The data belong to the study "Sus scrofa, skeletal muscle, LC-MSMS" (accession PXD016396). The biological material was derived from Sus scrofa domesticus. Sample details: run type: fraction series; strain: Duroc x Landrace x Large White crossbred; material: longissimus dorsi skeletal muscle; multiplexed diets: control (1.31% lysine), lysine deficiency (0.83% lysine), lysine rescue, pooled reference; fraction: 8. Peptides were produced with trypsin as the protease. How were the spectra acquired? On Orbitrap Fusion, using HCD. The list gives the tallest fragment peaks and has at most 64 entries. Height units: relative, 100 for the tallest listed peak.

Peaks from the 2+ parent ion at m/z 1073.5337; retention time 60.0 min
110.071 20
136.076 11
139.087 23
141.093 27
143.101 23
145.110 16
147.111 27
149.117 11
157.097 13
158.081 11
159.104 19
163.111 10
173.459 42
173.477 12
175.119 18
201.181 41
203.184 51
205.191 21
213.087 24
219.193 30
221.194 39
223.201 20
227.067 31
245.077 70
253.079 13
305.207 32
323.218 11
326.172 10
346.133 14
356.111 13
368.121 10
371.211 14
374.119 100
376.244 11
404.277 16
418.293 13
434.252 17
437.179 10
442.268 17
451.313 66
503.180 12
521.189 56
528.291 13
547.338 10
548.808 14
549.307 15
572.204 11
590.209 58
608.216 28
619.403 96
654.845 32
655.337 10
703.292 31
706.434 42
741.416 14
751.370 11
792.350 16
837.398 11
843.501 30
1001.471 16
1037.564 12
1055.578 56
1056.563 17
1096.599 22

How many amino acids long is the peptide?
17 amino acid residues.

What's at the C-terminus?
The residue is lysine (K).

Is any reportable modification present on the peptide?
Affirmative: acetylation on the N-terminus and an iTRAQ 8-plex tag on K17.

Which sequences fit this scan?
[Acetyl]-SDEFSLADALPDHSPAK[iTRAQ8plex] (0.99)

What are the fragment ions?
y1 451.31; y3 619.40; y4 706.43; y5 843.50; y7 1055.58; b2 245.08; b3 374.12; b4 521.19; b5 608.22; b7 792.35; y7-H2O 1037.56; b2-H2O 227.07; b3-H2O 356.11; b4-H2O 503.18; b5-H2O 590.21; b6-H2O 703.29; internal-PD 213.09; internal-LPD 326.17; internal-PDHS 437.18; imm(H) 110.07